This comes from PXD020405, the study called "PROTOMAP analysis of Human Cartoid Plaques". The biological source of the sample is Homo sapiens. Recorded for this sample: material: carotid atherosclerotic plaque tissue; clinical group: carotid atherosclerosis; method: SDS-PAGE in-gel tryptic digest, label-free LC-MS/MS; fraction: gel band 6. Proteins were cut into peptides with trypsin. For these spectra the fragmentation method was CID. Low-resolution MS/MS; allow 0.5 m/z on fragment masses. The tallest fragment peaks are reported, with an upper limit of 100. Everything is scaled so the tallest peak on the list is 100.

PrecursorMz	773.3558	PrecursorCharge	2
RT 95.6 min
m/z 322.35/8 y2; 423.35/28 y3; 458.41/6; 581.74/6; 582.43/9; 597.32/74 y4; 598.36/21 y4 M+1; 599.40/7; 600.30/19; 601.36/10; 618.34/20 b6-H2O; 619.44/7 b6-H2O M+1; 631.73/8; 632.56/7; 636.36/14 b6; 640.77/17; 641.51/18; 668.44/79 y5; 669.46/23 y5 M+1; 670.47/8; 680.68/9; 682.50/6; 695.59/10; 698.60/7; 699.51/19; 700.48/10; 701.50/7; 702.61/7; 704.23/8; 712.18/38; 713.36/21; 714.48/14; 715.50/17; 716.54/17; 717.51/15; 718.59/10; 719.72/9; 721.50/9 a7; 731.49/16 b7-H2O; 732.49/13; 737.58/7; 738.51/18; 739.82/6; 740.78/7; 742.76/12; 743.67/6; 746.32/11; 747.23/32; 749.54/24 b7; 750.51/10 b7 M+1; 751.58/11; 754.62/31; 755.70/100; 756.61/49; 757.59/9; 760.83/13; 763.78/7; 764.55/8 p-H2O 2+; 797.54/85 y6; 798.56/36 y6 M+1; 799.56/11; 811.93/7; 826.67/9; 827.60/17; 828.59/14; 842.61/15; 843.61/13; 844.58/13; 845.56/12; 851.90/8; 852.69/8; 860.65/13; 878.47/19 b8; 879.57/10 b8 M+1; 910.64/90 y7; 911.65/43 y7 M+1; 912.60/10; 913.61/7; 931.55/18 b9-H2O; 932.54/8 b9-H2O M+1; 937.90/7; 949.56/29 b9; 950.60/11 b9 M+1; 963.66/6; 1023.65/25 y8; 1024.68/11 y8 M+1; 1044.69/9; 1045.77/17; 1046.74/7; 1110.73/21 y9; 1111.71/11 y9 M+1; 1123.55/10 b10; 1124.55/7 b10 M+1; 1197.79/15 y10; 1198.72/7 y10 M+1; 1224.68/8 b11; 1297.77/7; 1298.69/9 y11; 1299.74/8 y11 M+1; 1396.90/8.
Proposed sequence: C[Carbamidomethyl]STSSLLEAC[Propionamide]TFR (fairly confident)
PTMs: carbamidomethylation on C1 and propionamide on C10 | Precursor mass error: +0.5 ppm | Explained intensity: 48% | Cleavages seen: 10 of 12 | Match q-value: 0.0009 | Protein: Serotransferrin (TF, P02787) | Measured neutral mass: 1544.697 Da | Order not shown by the fragments: C1-S2, F12-R13